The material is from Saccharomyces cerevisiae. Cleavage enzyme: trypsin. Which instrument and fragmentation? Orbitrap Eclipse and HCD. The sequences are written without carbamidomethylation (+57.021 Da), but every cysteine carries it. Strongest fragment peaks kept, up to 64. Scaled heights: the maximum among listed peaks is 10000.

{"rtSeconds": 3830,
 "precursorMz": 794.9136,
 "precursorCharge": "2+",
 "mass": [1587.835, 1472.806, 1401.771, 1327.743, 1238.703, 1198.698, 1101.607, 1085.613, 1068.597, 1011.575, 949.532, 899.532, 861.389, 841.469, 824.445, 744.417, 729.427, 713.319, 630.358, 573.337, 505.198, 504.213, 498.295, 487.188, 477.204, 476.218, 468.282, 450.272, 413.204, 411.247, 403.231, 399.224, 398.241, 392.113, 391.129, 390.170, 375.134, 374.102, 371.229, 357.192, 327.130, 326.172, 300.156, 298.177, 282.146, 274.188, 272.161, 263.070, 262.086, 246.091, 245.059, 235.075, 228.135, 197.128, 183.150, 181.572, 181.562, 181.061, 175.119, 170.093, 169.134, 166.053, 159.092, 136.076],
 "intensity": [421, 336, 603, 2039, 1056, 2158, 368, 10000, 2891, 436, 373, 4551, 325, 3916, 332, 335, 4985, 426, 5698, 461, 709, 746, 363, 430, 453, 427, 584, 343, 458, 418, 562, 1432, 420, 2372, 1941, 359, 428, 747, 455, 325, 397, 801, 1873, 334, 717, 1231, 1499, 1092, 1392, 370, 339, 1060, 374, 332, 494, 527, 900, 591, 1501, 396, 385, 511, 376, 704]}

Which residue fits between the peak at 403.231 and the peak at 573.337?
The spacing of 170.106 matches lysine (K) with acetylation, whose residue mass is 170.106.

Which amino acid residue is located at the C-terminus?
Arginine, symbol R.

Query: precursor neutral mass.
It comes to 1587.813 Da, via (m/z − 1.00728) × 2.

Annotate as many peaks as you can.
y1 (175.119); y2 (274.188); y3 (403.231); y4 (573.337); y5 (630.358); y6 (729.427); y7 (899.532); y7^2 (450.272); y8 (1085.613); y9 (1198.698); y10 (1327.743); b2 (262.086); b3 (391.129); b4 (504.213); b2-NH3 (245.059); b3-CH4SO (327.130); b3-NH3 (374.102); b4-NH3 (487.188); a4 (476.218); internal GK[+42.0106] (228.135); internal K[+42.0106]E-CO (272.161); internal K[+42.0106]E-H2O (282.146); internal K[+42.0106]E (300.156); internal WK[+42.0106] (357.192); internal M[+15.9949]EI (390.170); internal K[+42.0106]EV (399.224); immonium W (159.092)

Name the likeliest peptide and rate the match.
NM[+15.9949]EIWK[+42.0106]VGK[+42.0106]EVR (0.90)

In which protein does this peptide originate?
Ketol-acid reductoisomerase, mitochondrial (ILV5, P06168), residues 377 to 388.

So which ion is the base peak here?
The peak at m/z 1085.613 is the ion y8, which here means the last 8 residues (WKVGKEVR), charge 1+.

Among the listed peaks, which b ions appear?
b2, b3 and b4.

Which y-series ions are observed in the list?
y1, y2, y3, y4, y5, y6, y7, y8, y9 and y10.